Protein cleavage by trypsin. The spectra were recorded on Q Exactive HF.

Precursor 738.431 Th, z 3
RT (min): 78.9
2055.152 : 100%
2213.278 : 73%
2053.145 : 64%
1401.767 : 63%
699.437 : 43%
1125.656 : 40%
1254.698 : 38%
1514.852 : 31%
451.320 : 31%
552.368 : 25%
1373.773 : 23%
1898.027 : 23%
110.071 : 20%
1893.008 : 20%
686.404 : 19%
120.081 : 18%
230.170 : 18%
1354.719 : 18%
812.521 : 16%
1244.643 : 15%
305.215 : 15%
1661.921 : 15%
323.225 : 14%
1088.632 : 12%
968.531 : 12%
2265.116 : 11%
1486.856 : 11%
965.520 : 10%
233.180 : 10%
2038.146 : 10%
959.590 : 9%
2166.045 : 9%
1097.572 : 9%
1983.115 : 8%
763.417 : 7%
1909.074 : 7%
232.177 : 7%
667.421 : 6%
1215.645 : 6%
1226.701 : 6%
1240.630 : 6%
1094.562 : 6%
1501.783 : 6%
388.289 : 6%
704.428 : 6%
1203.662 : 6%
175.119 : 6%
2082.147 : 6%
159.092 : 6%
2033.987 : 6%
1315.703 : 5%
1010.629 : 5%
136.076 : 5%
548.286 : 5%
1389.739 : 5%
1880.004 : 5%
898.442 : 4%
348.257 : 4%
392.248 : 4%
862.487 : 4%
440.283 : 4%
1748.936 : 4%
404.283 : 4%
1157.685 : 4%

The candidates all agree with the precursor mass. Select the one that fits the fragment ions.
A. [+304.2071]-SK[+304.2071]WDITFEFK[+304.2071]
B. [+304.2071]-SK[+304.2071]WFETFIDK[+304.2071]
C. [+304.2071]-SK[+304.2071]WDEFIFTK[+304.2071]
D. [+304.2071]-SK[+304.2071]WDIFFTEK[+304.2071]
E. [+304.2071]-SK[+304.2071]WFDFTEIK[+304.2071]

Option C: [+304.2071]-SK[+304.2071]WDEFIFTK[+304.2071].

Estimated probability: 0.99
Identified fragments: F immonium 120.081 | W immonium 159.092 | tag ion 305.215 | b1 392.248 | y1 451.320 | y2 552.368 | y3 699.437 | y4 812.521 | y5 959.590 | b3 1010.629 | y6 1088.632 | b4 1125.656 | y7 1203.662 | a5 1226.701 | b5 1254.698 | a6 1373.773 | y8 1389.739 | b6 1401.767 | a7 1486.856 | b7 1514.852 | b8 1661.921 | precursor 2213.278